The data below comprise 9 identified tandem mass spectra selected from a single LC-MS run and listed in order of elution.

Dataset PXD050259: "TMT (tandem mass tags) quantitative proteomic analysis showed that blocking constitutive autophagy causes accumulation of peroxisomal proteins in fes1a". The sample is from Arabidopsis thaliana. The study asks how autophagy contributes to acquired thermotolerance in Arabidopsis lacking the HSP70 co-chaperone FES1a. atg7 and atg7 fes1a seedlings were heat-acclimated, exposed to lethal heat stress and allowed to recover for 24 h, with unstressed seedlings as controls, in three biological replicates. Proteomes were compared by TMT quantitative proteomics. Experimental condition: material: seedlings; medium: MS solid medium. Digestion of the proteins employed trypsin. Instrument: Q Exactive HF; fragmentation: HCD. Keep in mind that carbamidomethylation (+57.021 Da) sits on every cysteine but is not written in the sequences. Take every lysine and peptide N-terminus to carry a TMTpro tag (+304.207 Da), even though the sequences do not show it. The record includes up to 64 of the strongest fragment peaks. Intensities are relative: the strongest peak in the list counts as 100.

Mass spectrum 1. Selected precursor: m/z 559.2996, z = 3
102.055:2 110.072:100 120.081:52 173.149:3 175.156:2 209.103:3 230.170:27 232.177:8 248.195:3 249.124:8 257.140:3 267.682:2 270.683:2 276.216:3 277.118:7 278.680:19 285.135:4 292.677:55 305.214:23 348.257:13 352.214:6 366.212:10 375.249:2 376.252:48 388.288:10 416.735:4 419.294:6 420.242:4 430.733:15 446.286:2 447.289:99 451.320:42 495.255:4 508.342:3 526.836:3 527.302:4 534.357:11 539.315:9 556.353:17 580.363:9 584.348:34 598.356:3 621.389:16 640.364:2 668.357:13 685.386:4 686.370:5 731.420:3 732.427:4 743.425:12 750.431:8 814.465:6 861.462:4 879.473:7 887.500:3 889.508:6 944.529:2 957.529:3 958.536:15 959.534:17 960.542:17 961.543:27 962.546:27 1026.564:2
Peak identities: 102.055 (imm. E), 110.072 (imm. H), 120.081 (imm. F), 209.103 (AH internal), 249.124 (FE-CO internal), 257.140 (HF-CO internal), 277.118 (FE internal), 285.135 (HF internal), 292.677 (b3++), 305.214 (intact tag), 348.257 (a1+), 366.212 (b4++), 376.252 (b1+), 419.294 (a2+), 430.733 (b5++), 447.289 (b2+), 451.320 (y1+), 495.255 (b6++), 534.357 (y2-CH4SO+), 556.353 (a3+), 584.348 (b3+), 598.356 (y2+), 621.389 (y3-CH4SO+), 668.357 (y3-NH3+), 685.386 (y3+), 731.420 (b4+), 732.427 (b4+ 13C), 750.431 (y4-CH4SO+), 879.473 (y5-CH4SO+)
Top candidate: AAHFEESM(ox)K at M+2 (99%)
Chemical formula: C61[13C]14H118N14[15N]4O22S
Calculated mass: 1672.8740 Da
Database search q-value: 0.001

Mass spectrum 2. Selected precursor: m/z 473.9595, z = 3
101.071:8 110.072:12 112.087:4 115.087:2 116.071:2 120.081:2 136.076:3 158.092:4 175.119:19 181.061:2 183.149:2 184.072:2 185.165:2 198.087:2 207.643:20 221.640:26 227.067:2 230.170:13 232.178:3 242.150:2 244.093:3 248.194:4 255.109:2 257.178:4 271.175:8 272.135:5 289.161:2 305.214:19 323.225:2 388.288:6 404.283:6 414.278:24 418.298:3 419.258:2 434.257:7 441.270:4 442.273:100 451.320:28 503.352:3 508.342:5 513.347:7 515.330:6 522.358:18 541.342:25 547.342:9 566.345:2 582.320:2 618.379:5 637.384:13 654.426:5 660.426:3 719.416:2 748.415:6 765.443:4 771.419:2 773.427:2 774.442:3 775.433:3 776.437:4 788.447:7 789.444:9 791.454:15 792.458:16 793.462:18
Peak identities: 101.071 (imm. Q), 110.072 (imm. H), 221.640 (b1++), 242.150 (LQ internal), 244.093 (QD internal), 271.175 (b2++), 305.214 (intact tag), 414.278 (a1+), 442.273 (b1+), 451.320 (y1+), 513.347 (a2+), 522.358 (y2+), 541.342 (b2+), 637.384 (y3+), 654.426 (b3+), 748.415 (y4-NH3+), 765.443 (y4+)
Top candidate: HVLQDAK at M+1 (98%)
Chemical formula: C51[13C]14H109N13[15N]4O17
Calculated mass: 1417.8538 Da
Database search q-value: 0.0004

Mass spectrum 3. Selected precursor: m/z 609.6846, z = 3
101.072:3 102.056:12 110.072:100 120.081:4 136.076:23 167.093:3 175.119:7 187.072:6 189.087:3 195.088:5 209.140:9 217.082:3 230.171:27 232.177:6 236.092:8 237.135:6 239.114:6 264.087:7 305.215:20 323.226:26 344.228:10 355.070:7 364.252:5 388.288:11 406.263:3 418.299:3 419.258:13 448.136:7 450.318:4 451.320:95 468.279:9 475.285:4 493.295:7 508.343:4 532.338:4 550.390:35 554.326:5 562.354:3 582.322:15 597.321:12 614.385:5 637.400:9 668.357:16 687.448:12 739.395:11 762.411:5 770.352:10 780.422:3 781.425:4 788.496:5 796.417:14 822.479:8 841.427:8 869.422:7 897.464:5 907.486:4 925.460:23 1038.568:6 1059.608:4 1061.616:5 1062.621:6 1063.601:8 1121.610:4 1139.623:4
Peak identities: 102.056 (imm. E), 110.072 (imm. H), 136.076 (imm. Y), 187.072 (GE internal), 209.140 (HV-CO internal), 237.135 (HV internal), 239.114 (TH internal), 305.215 (intact tag), 344.228 (y3++), 451.320 (y1+), 468.279 (b1+), 550.390 (y2+), 597.321 (b2+), 668.357 (b3+), 687.448 (y3+), 739.395 (b4+), 788.496 (y4+), 796.417 (b5+), 897.464 (a6+), 925.460 (b6+)
Top candidate: YEAAGELTHVK at M+1 (99%)
Chemical formula: C70[13C]14H134N16[15N]4O24
Calculated mass: 1825.0231 Da
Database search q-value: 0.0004

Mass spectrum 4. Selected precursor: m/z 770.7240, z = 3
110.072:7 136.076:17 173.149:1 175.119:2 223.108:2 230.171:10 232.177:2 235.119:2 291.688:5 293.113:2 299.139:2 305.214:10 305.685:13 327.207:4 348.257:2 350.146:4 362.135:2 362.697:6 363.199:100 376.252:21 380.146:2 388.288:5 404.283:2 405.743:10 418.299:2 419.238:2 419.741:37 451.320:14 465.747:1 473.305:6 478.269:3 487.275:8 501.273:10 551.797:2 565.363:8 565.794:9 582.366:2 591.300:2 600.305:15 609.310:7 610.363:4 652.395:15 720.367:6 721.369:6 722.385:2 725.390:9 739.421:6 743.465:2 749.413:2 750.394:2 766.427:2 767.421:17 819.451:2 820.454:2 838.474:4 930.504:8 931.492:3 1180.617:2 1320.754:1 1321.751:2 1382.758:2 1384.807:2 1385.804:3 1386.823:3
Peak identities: 110.072 (imm. H), 136.076 (imm. Y), 235.119 (PH internal), 293.113 (YE internal), 305.214 (intact tag), 305.685 (b3++), 348.257 (a1+), 350.146 (PHD internal), 362.135 (YES-H2O internal), 363.199 (b4++), 376.252 (b1+), 380.146 (YES internal), 419.741 (b5++), 451.320 (y1+), 465.747 (y5++), 473.305 (b2+), 501.273 (b6++), 565.363 (y2+), 565.794 (b7++), 582.366 (a3+), 600.305 (b8-H2O++), 609.310 (b8++), 610.363 (b3+), 652.395 (y3+), 725.390 (b4+), 749.413 (y4-H2O+), 750.394 (y4-NH3+), 767.421 (y4+), 838.474 (b5+)
Top candidate: APHDLYESYYN(deam)SNK (90%)
Chemical formula: C92[13C]14H154N20[15N]4O33
Calculated mass: 2309.1461 Da

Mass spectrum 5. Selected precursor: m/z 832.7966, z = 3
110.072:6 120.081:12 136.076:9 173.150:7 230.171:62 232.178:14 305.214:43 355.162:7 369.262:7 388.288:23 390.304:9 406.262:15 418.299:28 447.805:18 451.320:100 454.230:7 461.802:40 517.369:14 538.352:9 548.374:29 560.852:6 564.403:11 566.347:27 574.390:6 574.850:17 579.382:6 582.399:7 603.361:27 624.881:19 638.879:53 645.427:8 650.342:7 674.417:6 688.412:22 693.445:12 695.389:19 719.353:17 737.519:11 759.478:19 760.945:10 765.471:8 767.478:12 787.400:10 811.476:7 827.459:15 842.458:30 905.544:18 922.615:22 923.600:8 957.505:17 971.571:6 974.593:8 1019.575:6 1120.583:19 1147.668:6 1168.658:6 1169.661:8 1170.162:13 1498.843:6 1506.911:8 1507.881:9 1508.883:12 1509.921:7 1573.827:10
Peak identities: 120.081 (imm. F), 136.076 (imm. Y), 305.214 (intact tag), 355.162 (QPE internal), 369.262 (b1++), 451.320 (y1+), 454.230 (PEGAV internal), 461.802 (b3++), 566.347 (y2+), 574.850 (b5++), 603.361 (b6++), 638.879 (b7++), 688.412 (b8++), 695.389 (y3+), 737.519 (b1+), 760.945 (b9-H2O++), 827.459 (b10++), 842.458 (y4+)
Top candidate: KGQPEGAVYDFEDK at M+1 (99%)
Chemical formula: C94[13C]21H178N20[15N]6O34
Calculated mass: 2494.3525 Da
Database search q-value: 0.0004

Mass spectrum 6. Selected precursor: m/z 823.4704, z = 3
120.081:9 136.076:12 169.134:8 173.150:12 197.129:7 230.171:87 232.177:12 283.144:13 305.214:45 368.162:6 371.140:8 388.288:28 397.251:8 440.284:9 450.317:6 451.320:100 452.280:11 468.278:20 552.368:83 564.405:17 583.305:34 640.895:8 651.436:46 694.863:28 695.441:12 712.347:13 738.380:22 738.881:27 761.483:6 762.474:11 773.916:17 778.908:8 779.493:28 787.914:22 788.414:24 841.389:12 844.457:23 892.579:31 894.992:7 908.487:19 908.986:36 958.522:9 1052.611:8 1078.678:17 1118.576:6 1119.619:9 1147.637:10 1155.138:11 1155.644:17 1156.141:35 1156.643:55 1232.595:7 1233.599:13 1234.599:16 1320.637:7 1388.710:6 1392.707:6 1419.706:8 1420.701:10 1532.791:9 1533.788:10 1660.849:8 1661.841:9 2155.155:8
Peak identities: 136.076 (imm. Y), 305.214 (intact tag), 440.284 (a1+), 451.320 (y1+), 468.278 (b1+), 552.368 (y2+), 583.305 (b2+), 651.436 (y3+), 694.863 (b6++), 712.347 (b3+), 738.380 (b7++), 738.881 (b7++ 13C), 761.483 (y4-H2O+), 762.474 (y4-NH3+), 778.908 (b8-H2O++), 779.493 (y4+), 787.914 (b8++), 788.414 (b8++ 13C), 841.389 (b4+), 844.457 (b9++), 892.579 (y5+), 908.487 (b10++), 908.986 (b10++ 13C), 1078.678 (y7+), 1388.710 (b6+)
Top candidate: YDEEKDSVLQVTK at M+2 (99%)
Chemical formula: C91[13C]21H183N19[15N]6O35
Calculated mass: 2465.3835 Da
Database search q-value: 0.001

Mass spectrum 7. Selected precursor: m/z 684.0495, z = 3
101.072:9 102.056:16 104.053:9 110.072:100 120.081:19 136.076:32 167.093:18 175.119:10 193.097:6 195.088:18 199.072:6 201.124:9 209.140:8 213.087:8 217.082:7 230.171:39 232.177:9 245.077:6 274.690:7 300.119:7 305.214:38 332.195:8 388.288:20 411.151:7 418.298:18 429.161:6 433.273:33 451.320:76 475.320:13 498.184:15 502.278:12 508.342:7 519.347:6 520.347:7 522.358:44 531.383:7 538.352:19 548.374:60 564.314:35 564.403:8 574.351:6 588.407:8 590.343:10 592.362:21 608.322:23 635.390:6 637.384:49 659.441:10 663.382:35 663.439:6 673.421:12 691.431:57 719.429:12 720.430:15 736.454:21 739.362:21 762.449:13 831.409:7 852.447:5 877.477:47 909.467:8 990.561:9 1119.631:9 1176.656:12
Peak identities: 101.072 (imm. Q), 102.056 (imm. E), 104.053 (imm. M), 110.072 (imm. H), 305.214 (intact tag), 433.273 (b1+), 522.358 (y2+), 564.314 (b2+), 635.390 (a3+), 637.384 (y3+), 663.382 (b3+), 719.429 (y4-NH3+), 720.430 (y4-NH3+ 13C), 736.454 (y4+), 762.449 (b4+), 877.477 (b5+), 990.561 (b6+)
Top candidate: QMVVDIEGHVN(deam)KA at M+1 (90%)
Chemical formula: C77[13C]14H151N19[15N]4O27S
Calculated mass: 2048.1222 Da

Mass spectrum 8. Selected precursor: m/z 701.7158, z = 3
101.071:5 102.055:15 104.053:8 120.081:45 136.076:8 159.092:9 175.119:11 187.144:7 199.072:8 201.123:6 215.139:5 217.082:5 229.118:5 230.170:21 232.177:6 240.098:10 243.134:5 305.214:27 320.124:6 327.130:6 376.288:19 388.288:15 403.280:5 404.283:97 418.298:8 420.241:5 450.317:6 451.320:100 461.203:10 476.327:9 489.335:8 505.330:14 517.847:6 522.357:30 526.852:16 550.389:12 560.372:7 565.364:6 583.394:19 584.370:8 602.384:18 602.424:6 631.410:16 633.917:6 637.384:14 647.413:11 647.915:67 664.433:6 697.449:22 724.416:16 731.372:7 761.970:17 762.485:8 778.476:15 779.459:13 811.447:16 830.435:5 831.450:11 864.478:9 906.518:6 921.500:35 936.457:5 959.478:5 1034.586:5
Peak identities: 101.071 (imm. Q), 102.055 (imm. E), 120.081 (imm. F), 215.139 (LE-CO internal), 243.134 (LE internal), 305.214 (intact tag), 320.124 (FDG internal), 376.288 (a1+), 404.283 (b1+), 451.320 (y1+), 461.203 (PTFD internal), 505.330 (y2-NH3+), 522.357 (y2+), 584.370 (b3-H2O+), 602.384 (b3+), 637.384 (y3+), 724.416 (y4+), 811.447 (y5+), 864.478 (b5+), 921.500 (b6+), 1034.586 (b7+)
Top candidate: VPTFDGLEQSSDAK at M+1 (99%)
Chemical formula: C80[13C]14H150N18[15N]4O31
Calculated mass: 2101.1188 Da
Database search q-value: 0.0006

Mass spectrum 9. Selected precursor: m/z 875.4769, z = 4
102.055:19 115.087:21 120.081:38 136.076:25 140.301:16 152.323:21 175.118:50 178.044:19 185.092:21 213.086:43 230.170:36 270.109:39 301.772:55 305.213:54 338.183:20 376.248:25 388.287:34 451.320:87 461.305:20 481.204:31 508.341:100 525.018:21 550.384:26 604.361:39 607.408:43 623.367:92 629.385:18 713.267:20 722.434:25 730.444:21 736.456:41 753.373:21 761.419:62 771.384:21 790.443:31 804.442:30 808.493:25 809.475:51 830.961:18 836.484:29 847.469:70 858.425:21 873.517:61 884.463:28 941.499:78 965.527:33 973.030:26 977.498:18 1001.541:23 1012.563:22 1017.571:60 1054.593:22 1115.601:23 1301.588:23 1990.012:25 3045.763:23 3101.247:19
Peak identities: 102.055 (imm. E), 270.109 (GPD internal), 305.213 (intact tag), 376.248 (b1+), 451.320 (y1+), 481.204 (PGGGPD internal), 550.384 (y2+), 604.361 (b3+), 607.408 (y3+), 736.456 (y4+), 790.443 (b4+), 847.469 (b5+), 873.517 (y5+), 1001.541 (b7+), 1115.601 (b9+)
Top candidate: ALDWGPGGGPDLIVDDGGDATLLIHEGVK at M+3 (90%)
Chemical formula: C144[13C]14H249N35[15N]4O49
Calculated mass: 3494.8542 Da